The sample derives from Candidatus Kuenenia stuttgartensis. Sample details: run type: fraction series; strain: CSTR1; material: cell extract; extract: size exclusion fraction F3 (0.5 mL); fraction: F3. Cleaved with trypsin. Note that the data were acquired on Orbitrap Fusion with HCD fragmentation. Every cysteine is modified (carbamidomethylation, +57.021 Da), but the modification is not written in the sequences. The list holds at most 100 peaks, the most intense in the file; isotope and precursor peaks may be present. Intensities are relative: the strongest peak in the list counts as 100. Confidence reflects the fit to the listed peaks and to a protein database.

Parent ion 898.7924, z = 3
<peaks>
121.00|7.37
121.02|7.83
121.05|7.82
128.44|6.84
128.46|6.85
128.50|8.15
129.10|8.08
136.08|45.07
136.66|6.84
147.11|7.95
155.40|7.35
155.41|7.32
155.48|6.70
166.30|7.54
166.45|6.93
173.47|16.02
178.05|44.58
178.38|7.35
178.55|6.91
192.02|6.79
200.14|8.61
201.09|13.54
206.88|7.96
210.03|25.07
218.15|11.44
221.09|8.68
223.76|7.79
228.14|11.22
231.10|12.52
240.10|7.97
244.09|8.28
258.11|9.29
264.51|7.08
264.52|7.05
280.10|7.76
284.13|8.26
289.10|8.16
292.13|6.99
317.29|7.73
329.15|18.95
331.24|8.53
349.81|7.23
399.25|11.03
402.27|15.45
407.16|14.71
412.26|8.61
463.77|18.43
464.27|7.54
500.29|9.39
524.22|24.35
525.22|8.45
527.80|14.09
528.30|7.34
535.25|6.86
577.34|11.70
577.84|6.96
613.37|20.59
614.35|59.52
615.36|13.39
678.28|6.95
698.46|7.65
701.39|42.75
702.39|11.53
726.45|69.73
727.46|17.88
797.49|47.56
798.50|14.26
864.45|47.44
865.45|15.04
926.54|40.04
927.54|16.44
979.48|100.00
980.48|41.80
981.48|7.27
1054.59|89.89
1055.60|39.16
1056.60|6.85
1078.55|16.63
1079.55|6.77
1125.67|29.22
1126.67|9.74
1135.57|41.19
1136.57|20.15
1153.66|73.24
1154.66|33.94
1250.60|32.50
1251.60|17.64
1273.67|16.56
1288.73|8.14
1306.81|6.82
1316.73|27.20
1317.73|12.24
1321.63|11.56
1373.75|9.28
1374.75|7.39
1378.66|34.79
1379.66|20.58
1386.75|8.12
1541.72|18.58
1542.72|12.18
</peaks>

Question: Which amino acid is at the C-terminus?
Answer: The residue is lysine (K).

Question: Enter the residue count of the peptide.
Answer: A total of 25 residues.

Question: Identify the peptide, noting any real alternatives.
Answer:
1. TRIELIAEQVYGADGVDYSPDALAK: 99%

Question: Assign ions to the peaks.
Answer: 129.10 is y1-H2O, 136.08 is imm. Y, 147.11 is y1, 200.14 is y2-H2O, 201.09 is AE internal, 218.15 is y2, 221.09 is YG internal, 228.14 is QV internal, 240.10 is EQ-H2O internal, 244.09 is GAD internal, 258.11 is EQ internal, 284.13 is PDA internal, 292.13 is YGA internal, 329.15 is AEQ internal, 331.24 is y3, 399.25 is b7++, 402.27 is y4, 407.16 is YGAD internal, 463.77 is b8++, 464.27 is b8++ isotope, 500.29 is b4, 527.80 is b9++, 528.30 is b9++ isotope, 577.34 is b10++, 577.84 is b10++ isotope, 613.37 is b5, 614.35 is y6, 615.36 is y6 isotope, 698.46 is a6, 701.39 is y7, 702.39 is y7 isotope, 726.45 is b6, 727.46 is b6 isotope, 797.49 is b7, 798.50 is b7 isotope, 864.45 is y8, 865.45 is y8 isotope, 926.54 is b8, 927.54 is b8 isotope, 979.48 is y9, 980.48 is y9 isotope, 981.48 is y9 2nd isotope, 1054.59 is b9, 1055.60 is b9 isotope, 1056.60 is b9 2nd isotope, 1078.55 is y10, 1079.55 is y10 isotope, 1125.67 is a10, 1126.67 is a10 isotope, 1135.57 is y11, 1136.57 is y11 isotope, 1153.66 is b10, 1154.66 is b10 isotope, 1250.60 is y12, 1251.60 is y12 isotope, 1288.73 is a11, 1316.73 is b11, 1317.73 is b11 isotope, 1321.63 is y13, 1373.75 is b12, 1374.75 is b12 isotope, 1378.66 is y14, 1379.66 is y14 isotope, 1541.72 is y15, 1542.72 is y15 isotope

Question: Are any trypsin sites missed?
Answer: 1 skipped, after R2.

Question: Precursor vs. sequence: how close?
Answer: The deviation from the calculated m/z of 898.7922 is +0.2 ppm.

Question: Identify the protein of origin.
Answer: Formate--tetrahydrofolate ligase (ftsH, Q1PUK7, Kuenenia stuttgartiensis), residues 475 to 499.

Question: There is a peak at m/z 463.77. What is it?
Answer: m/z 463.77 is due to b8++, that is, the first 8 residues (TRIELIAE), charge 2+.